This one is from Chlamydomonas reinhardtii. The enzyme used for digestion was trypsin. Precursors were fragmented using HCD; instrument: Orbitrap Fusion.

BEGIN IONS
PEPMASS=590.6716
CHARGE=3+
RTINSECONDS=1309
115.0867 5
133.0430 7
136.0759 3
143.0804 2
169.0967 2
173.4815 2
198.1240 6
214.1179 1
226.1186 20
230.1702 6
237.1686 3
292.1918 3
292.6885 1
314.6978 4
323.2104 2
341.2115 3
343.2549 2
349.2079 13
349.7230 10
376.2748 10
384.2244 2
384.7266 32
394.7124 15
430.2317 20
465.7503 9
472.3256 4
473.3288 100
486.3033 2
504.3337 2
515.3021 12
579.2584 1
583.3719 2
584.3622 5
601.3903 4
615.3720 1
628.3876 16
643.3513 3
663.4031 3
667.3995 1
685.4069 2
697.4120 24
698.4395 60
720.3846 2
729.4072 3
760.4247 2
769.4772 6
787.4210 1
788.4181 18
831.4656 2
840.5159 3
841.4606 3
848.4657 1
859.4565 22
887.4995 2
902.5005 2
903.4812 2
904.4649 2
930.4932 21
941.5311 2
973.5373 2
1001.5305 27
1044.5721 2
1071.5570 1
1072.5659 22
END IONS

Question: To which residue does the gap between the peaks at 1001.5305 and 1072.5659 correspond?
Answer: The interval measures 71.0354 and matches alanine (A), residue mass 71.0371.

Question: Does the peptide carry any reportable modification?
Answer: Yes. Modification entry: a TMT 6/10/11-plex tag on the N-terminus, carbamidomethylation on C5 and a TMT 6/10/11-plex tag on K13.

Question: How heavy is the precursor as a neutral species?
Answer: In daltons, 1768.993, from (m/z − 1.00728) × 3.

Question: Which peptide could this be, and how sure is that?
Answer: {"[TMT6plex]-IGDIC[Carbamidomethyl]AAAAPQPK[TMT6plex]": "secure"}

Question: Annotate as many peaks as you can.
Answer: 473.3288 y2; 698.4395 y4; 1001.5305 b8; 859.4565 b6; 1072.5659 b9; 930.4932 b7; 226.1186 internal PQ; 788.4181 b5; 628.3876 b4; 515.3021 b3; 349.7230 y4++; 376.2748 y1; 133.0430 immonium C(cam); 198.1240 internal PQ-CO; 230.1702 whole tag; 769.4772 y5; 115.0867 internal AA-CO; 584.3622 y3-NH3; 601.3903 y3; 237.1686 y2++; 341.2115 y4-NH3++; 840.5159 y6; 902.5005 a7; 831.4656 a6; 760.4247 a5; 343.2549 b1; 973.5373 a8; 143.0804 internal AA; 1044.5721 a9; 169.0967 internal AP; 214.1179 internal AAA

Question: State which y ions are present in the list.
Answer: y1, y2, y3, y4, y5 and y6.

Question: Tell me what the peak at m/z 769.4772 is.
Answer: Peak m/z 769.4772 -> y5: the last 5 residues (APQPK), charge 1+.

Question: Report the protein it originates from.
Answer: Calpain catalytic domain-containing protein (CHLRE_02g112300v5, A0A2K3E334), residues 66 to 78.